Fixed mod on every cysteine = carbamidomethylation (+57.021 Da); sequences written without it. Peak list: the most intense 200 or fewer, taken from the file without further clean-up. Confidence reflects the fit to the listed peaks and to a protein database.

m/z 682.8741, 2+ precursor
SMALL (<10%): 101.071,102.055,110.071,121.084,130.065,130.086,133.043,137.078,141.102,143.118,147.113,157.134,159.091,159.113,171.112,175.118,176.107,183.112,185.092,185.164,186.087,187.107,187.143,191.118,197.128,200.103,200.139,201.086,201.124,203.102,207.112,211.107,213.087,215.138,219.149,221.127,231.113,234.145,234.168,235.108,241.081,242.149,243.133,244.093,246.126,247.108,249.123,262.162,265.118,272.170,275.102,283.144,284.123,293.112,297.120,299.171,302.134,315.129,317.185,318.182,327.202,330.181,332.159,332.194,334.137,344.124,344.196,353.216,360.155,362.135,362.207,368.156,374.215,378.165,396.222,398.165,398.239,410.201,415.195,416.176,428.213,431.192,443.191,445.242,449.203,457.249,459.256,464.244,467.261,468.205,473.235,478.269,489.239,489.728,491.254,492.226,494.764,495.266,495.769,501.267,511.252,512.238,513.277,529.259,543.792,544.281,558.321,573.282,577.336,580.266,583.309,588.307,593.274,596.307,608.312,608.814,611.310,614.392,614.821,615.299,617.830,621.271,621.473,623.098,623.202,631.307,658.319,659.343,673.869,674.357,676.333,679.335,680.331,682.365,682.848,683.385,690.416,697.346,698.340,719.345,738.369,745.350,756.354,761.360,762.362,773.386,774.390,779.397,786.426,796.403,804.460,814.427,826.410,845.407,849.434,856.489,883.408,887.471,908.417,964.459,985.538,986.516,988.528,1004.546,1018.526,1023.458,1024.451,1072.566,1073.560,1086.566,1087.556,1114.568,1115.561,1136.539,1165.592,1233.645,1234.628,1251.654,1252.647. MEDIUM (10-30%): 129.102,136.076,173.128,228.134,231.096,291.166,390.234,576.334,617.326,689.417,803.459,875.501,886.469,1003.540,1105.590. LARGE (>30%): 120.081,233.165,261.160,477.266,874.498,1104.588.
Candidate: IFTEANLVSVGSK
How sure: very strong
Mods: none
Chemical formula: C61H101N15O20
Calculated mass: 1363.7347 Da
Precursor error: -0.8 ppm
Intensity explained: 71%
Bond coverage: 12 of 12
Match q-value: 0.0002
Source protein: Midasin (Mdn1, A2ANY6)
Explained peaks: 102.055 is immonium E, 120.081 is immonium F, 121.084 is immonium F M+1, 129.102 is y1-H2O, 130.086 is y1-NH3, 147.113 is y1, 159.113 is VS-CO internal, 186.087 is AN internal, 187.107 is VS internal, 200.139 is NL-CO internal, 201.086 is EA internal, 203.102 is TE-CO internal, 213.087 is TE-H2O internal, 221.127 is FT-CO internal, 228.134 is NL internal, 231.096 is TE internal, 231.113 is FT-H2O internal, 233.165 is a2, 234.145 is y2, 234.168 is a2 M+1, 249.123 is FT internal, 261.160 is b2, 262.162 is b2 M+1, 284.123 is TEA-H2O internal, 291.166 is y3, 297.120 is EAN-H2O internal, 299.171 is ANL internal, 302.134 is TEA internal, 315.129 is EAN internal, 327.202 is NLV internal, 344.196 is b3-H2O, 360.155 is FTE-H2O internal, 362.207 is b3, 378.165 is FTE internal, 390.234 is y4, 398.239 is ANLV internal, 416.176 is TEAN internal, 428.213 is EANL internal, 449.203 is FTEA internal, 459.256 is y5-H2O, 473.235 is b4-H2O, 477.266 is y5, 478.269 is y5 M+1, 491.254 is b4, 543.792 is y11-H2O²⁺, 544.281 is b5-H2O, 558.321 is y6-H2O, 576.334 is y6, 577.336 is y6 M+1, 617.326 is y12-H2O²⁺, 617.830 is y12-H2O²⁺ M+1, 658.319 is b6-H2O, 673.869 is precursor-H2O²⁺, 674.357 is precursor-NH3²⁺, 676.333 is b6, 689.417 is y7, 690.416 is y7 M+1, 803.459 is y8, 804.460 is y8 M+1, 856.489 is y9-H2O, 874.498 is y9, 875.501 is y9 M+1, 985.538 is y10-H2O, 986.516 is y10-NH3, 1003.540 is y10, 1004.546 is y10 M+1, 1087.556 is y11-NH3, 1104.588 is y11, 1105.590 is y11 M+1, 1114.568 is b11-NH3, 1233.645 is y12-H2O, 1234.628 is y12-NH3, 1251.654 is y12, 1252.647 is y12 M+1

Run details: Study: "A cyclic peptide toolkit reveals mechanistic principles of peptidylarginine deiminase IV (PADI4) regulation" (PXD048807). Organism(s): Mus musculus. Conditions of this sample: strain: E14 mouse embryonic stem cells; material: cell lysate; genotype: stable expression of human PADI4; extract: cyclic peptide pull-down. The protease used was trypsin. Precursors were fragmented using HCD; instrument: Q Exactive.